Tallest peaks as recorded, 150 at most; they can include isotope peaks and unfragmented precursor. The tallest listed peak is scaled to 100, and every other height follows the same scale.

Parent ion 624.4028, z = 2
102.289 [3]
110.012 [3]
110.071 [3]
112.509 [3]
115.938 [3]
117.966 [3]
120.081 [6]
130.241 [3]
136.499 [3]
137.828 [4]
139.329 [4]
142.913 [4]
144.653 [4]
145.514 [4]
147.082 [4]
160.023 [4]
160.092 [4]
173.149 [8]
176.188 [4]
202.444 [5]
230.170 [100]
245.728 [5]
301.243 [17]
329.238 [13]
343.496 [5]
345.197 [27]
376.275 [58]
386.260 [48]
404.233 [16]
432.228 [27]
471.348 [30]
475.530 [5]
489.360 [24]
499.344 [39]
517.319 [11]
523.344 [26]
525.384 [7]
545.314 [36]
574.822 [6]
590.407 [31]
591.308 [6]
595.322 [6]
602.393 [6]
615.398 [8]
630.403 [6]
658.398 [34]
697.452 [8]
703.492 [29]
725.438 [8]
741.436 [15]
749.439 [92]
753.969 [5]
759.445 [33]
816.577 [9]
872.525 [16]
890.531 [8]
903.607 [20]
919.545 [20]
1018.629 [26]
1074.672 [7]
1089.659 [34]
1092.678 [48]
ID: [+229.1629]-DSLLTLK[+229.1629] [confident, 99%]
PTMs: a TMT 6/10/11-plex tag on the N-terminus and a TMT 6/10/11-plex tag on K7
Elemental formula: C51[13C]8H104N10[15N]2O16
Mass error: +0.7 ppm
Explained intensity: 50%
Bond coverage: 6 of 6
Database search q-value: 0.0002
Observed mass: 1246.791 Da
Annotation: 376.275 (y1 +K[+229.1629]), 489.360 (y2 +L), 590.407 (y3 +T), 703.492 (y4 +L), 816.577 (y5 +L), 903.607 (y6 +S), 345.197 (b1 +[+229.1629]-D), 432.228 (b2 +S), 545.314 (b3 +L), 658.398 (b4 +L), 759.445 (b5 +T), 872.525 (b6 +L), 471.348 (y2-H2O), 741.436 (b5-H2O), 404.233 (a2), 517.319 (a3), 630.403 (a4), 615.398 (p-H2O++), 230.170 (whole tag)

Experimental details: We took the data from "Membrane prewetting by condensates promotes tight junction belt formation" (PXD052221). The material is from Canis lupus familiaris. Conditions of this sample: strain: MDCK-II. Protease for the digest: trypsin. MS instrument: Orbitrap Fusion Lumos.